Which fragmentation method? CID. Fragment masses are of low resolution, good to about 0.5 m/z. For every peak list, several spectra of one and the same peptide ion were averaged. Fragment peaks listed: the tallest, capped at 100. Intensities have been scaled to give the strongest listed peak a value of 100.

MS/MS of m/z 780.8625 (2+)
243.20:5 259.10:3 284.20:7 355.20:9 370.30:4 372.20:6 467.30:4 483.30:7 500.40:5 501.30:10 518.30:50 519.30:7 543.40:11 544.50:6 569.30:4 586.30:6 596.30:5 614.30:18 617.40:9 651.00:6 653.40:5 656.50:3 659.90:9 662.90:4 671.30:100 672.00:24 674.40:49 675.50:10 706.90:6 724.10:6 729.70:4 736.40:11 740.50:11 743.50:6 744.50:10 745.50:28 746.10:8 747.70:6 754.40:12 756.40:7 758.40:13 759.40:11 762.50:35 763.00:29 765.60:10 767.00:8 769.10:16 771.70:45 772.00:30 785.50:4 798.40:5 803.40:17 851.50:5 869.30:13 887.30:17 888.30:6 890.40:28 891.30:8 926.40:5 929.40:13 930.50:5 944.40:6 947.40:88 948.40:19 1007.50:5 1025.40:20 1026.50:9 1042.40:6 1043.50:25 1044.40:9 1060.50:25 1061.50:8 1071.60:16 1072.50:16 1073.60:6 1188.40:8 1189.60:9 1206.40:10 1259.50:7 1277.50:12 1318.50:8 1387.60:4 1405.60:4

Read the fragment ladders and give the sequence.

With a charge of 2+, the precursor at m/z 780.8625 amounts to 1559.710 Da as a neutral molecule.

y ions in order from the C-terminus, measured from water plus a proton (19.018):
y? 284.20: +265.18 = perhaps H + K/Q (order unknown)
y? 355.20: +71.00 = A
y? 518.30: +163.10 = Y
y? 617.40: +99.10 = V
y? 674.40: +57.00 = G
y? 803.40: +129.00 = E
y? 890.40: +87.00 = S
y? 947.40: +57.00 = G
y? 1060.50: +113.10 = L/I
y? 1189.60: +129.10 = E
y? 1318.50: +128.90 = E
Delta (MH+ - last y): 242.22 = perhaps E + L/I, or K/Q + N (order unknown)

b ladder, starting at 1.007 for a proton, read from the N-terminus:
b2 243.20: +242.19 = perhaps E + L/I, or K/Q + N (order unknown)
b3 372.20: +129.00 = E
b4 501.30: +129.10 = E
b5 614.30: +113.00 = L/I
b6 671.30: +57.00 = G
b7 758.40: +87.10 = S
b8 887.30: +128.90 = E
b9 944.40: +57.10 = G
b10 1043.50: +99.10 = V
b? 1277.50: +234.00 = a gap of unknown composition
b? 1405.60: +128.10 = perhaps K/Q, or A + G (order unknown)
Subtract the last b ion from the whole peptide (MH+, less water): 137.11 = H

Combined: [242.19 Da]EELGSEGVYA[128.10 Da]H. These steps give only the mass of each gap. Any L could be I.

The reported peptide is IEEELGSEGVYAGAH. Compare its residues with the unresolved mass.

IE weighs 242.127, for the gap of 242.19.
GA weighs 128.059, for the gap of 128.10.
Calculated mass 1559.710 Da; observed 1559.710 Da.

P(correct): 0.99
Peak assignments: y3 at 284.20, y4 at 355.20, y5 at 518.30, y6 at 617.40, y7 at 674.40, y8 at 803.40, y9 at 890.40, y10 at 947.40, y11 at 1060.50, y12 at 1189.60, y13 at 1318.50, y13++ at 659.90, b2 at 243.20, b3 at 372.20, b4 at 501.30, b5 at 614.30, b6 at 671.30, b7 at 758.40, b8 at 887.30, b9 at 944.40, b10 at 1043.50, b12 at 1277.50, b14 at 1405.60, y8-H2O at 785.50, y10-H2O at 929.40, y11-H2O at 1042.40, b4-H2O at 483.30, b5-H2O at 596.30, b6-H2O at 653.40, b8-H2O at 869.30, b9-H2O at 926.40, b10-H2O at 1025.40, b12-H2O at 1259.50, b14-H2O at 1387.60, a5 at 586.30, parent-H2O++ at 771.70, y5 isotope at 519.30, y7 isotope at 675.50, b8 isotope at 888.30, y9 isotope at 891.30, y10-H2O isotope at 930.50, y10 isotope at 948.40, b10-H2O isotope at 1026.50, b10 isotope at 1044.40, y11 isotope at 1061.50